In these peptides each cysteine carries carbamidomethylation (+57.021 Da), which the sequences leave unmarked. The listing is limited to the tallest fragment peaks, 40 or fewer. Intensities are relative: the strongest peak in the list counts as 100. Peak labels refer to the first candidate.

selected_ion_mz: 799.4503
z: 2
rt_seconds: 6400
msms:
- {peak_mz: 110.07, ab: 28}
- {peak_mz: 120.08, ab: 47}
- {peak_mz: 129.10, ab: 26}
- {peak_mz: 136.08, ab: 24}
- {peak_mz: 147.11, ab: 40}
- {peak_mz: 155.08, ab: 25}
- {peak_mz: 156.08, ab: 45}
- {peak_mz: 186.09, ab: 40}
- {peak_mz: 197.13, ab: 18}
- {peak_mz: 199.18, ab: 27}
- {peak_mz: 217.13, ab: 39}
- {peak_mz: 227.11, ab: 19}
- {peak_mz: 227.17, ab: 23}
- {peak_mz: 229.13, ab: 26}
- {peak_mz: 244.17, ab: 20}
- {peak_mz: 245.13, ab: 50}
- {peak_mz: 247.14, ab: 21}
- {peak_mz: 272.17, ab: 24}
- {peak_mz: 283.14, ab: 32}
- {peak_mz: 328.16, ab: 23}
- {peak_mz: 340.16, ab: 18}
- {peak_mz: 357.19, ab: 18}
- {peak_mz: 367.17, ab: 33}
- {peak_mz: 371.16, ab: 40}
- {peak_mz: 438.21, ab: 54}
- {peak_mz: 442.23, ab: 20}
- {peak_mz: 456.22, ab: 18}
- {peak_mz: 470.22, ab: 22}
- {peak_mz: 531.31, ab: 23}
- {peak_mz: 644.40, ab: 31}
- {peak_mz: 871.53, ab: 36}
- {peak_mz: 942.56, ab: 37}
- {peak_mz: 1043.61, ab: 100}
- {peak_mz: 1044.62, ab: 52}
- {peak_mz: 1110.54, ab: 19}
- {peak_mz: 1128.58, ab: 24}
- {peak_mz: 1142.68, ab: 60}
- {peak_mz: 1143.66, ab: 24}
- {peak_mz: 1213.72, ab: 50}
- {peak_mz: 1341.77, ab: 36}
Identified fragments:
mz,ion
129.10,y1-H2O
147.11,y1
186.09,b3
367.17,b6-H2O
438.21,b7-H2O
456.22,b7
531.31,y5
644.40,y6
871.53,y9
942.56,y10
1043.61,y11
1142.68,y12
1213.72,y13
1341.77,y15
Sequence: GAGAGAAVTAAGVLGDVIK - 99%
Modified residues: none
Elemental formula: C69H120N20O23
Intensity explained: 45%
Backbone bonds with an ion: 10 of 18
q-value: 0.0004
Termini: one end was not made by the enzyme

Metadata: The enzyme used for digestion was trypsin. The data were collected using HCD fragmentation.